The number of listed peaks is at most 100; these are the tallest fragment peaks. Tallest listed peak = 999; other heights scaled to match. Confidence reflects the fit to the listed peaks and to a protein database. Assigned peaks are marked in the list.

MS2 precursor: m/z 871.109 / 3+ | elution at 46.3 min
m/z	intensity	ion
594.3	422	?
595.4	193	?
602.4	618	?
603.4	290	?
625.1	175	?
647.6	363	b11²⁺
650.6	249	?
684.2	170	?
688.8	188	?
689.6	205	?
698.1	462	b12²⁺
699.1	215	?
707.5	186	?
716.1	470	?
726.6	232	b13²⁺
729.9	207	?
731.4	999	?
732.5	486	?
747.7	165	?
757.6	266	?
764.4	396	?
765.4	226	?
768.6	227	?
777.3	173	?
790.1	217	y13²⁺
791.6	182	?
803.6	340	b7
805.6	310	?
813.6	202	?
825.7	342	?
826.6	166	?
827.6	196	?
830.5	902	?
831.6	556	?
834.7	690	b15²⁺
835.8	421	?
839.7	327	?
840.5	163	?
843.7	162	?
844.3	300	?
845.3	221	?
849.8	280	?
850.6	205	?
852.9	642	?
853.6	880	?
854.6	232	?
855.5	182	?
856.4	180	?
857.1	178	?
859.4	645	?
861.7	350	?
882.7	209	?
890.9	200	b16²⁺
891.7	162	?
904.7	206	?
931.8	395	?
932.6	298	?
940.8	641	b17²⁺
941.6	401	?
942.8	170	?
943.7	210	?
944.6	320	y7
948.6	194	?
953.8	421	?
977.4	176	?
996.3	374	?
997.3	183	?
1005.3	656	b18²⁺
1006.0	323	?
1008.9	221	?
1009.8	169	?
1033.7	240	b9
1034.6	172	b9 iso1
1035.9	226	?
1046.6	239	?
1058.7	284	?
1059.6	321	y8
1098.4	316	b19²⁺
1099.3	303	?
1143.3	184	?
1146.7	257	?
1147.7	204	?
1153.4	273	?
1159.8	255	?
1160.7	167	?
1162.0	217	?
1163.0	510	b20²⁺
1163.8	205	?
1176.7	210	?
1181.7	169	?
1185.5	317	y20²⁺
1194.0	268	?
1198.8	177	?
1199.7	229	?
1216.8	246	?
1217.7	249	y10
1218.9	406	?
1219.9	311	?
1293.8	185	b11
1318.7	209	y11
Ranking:
  LQVEHPVTEM[Oxidation]ITGTDLVEWQ[Deamidated]LR: 0.35
  LQ[Deamidated]VEHPVTEM[Oxidation]ITGTDLVEWQLR: 0.25
  another sequence or form: 0.40
These differ only in where the modification sits.
Neutral mass: 2610.305 Da

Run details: The sample was taken from Homo sapiens. The study maps proteins bound to the long non-coding RNA TUG1 in HEK293T cells by CRISPR-guided proximity biotinylation (CARPID) followed by quantitative mass spectrometry, under normal conditions and after camptothecin treatment. MALAT1-targeted CARPID serves as a specificity comparison. Recorded for this sample: strain: HEK293T; material: cells; treatment: bait: MALAT1-targeting guide RNA; method: CARPID proximity labelling, LC-MS/MS. Digestion: trypsin. The fragment scans are low resolution (about ±0.5 m/z).